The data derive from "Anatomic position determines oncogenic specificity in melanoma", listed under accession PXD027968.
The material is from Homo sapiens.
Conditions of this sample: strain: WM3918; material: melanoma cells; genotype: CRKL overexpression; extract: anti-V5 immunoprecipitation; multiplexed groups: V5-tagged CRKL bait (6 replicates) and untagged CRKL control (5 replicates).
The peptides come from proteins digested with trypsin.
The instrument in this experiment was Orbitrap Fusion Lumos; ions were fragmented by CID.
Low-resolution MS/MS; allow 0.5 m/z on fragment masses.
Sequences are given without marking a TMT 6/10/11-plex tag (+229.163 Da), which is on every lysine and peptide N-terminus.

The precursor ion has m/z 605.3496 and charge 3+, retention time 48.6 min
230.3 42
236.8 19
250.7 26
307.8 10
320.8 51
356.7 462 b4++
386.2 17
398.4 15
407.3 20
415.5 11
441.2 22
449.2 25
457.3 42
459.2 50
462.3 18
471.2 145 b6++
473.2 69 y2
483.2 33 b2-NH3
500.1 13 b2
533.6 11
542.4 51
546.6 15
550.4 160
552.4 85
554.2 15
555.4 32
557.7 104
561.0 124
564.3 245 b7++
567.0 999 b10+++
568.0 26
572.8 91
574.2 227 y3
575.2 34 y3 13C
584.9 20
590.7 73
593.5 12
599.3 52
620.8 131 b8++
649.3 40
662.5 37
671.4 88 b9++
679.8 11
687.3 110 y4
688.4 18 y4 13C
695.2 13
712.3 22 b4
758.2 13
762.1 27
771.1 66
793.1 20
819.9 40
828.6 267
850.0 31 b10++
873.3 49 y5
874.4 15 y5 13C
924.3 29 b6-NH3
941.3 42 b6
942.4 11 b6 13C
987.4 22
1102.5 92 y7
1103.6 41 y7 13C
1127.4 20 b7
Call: RNPDTQWITKP [high]
Mods: only the fixed ones
Elemental formula: C76[13C]8H134N20[15N]2O22
Calculated mass: 1813.0252 Da
Bonds covered: 7 of 10
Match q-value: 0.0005
Taxon: Homo sapiens